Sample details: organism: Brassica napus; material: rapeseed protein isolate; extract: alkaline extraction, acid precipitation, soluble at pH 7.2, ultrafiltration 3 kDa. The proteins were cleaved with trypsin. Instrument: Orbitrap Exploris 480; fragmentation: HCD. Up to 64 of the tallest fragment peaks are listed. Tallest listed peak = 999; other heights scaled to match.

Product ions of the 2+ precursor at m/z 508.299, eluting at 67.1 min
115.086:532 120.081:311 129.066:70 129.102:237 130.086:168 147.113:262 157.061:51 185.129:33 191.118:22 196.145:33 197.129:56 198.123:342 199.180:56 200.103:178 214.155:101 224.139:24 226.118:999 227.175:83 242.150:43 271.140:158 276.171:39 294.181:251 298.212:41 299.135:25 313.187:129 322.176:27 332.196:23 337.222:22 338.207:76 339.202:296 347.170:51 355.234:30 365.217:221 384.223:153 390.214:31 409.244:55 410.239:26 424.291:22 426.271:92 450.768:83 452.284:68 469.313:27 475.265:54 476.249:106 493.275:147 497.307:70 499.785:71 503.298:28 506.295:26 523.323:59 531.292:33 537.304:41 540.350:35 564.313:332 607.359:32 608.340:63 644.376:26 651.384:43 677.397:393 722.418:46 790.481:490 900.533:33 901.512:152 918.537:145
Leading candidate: PQILAQAFK, 0.99
PTMs: none | Chemical formula: C48H78N12O12 | Theoretical neutral mass: 1014.5862 Da | Cleavages seen: 8 of 8 | Observed mass: 1014.583 Da | Residues the ladder does not order: none
Peak assignments:
115.086 532 unassigned
120.081 311 immonium F
129.066 70 unassigned
129.102 237 y1-H2O
130.086 168 y1-NH3
147.113 262 y1
157.061 51 unassigned
185.129 33 int LA
191.118 22 unassigned
196.145 33 unassigned
197.129 56 unassigned
198.123 342 a2
199.180 56 int IL-CO
200.103 178 int AQ
214.155 101 int QI-CO
224.139 24 unassigned
226.118 999 b2
227.175 83 int IL
242.150 43 int QI
271.140 158 int AQA
276.171 39 y2-H2O
294.181 251 y2
298.212 41 int ILA
299.135 25 unassigned
313.187 129 int LAQ
322.176 27 b3-NH3
332.196 23 unassigned
337.222 22 unassigned
338.207 76 unassigned
339.202 296 b3
347.170 51 int QAF
355.234 30 int QIL
365.217 221 y3
384.223 153 int LAQA
390.214 31 unassigned
409.244 55 unassigned
410.239 26 unassigned
424.291 22 a4
426.271 92 int QILA
450.768 83 unassigned
452.284 68 b4
469.313 27 unassigned
475.265 54 y4-H2O
476.249 106 y4-NH3
493.275 147 y4
497.307 70 unassigned
499.785 71 parent-NH3^2
503.298 28 unassigned
506.295 26 b5-NH3
523.323 59 b5
531.292 33 unassigned
537.304 41 unassigned
540.350 35 unassigned
564.313 332 y5
607.359 32 unassigned
608.340 63 unassigned
644.376 26 unassigned
651.384 43 b6
677.397 393 y6
722.418 46 b7
790.481 490 y7
900.533 33 unassigned
901.512 152 y8-NH3
918.537 145 y8